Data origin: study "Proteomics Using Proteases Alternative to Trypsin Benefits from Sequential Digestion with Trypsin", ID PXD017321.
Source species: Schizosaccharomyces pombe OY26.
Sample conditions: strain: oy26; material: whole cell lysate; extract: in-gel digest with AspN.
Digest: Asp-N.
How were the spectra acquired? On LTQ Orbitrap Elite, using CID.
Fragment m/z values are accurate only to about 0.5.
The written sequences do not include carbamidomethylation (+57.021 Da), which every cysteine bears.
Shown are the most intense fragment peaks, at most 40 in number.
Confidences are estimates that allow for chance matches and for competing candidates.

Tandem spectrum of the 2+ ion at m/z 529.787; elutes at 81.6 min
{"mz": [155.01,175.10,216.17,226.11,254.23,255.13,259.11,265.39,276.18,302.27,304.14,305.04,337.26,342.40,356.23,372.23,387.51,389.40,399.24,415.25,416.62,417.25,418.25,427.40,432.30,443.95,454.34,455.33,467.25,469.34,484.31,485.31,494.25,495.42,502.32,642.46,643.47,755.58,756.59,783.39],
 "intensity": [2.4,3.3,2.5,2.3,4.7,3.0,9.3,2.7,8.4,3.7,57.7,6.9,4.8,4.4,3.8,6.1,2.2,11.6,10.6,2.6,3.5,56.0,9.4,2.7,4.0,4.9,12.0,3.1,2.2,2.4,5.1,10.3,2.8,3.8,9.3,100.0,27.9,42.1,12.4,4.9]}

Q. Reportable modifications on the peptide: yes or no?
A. No, nothing to report.

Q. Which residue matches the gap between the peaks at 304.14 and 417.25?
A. A residue mass of 113.08, that of leucine or isoleucine (L/I), matches the observed gap of 113.11.

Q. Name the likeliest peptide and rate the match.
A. DGMILPGVTR [0.99]

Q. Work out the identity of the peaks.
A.
175.10	y1
432.30	y4
265.39	y5^2
642.46	y6
755.58	y7
443.95	y8^2
304.14	b3
417.25	b4
783.39	b8
259.11	y2-17
415.25	y4-17
155.01	b2-18
399.24	b4-18
502.32	a5
276.18	y2 or a3
418.25	b4 isotope
643.47	y6 isotope
756.59	y7 isotope

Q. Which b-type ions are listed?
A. b3, b4 and b8.

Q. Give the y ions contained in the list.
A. y1, y4, y5, y6, y7 and y8.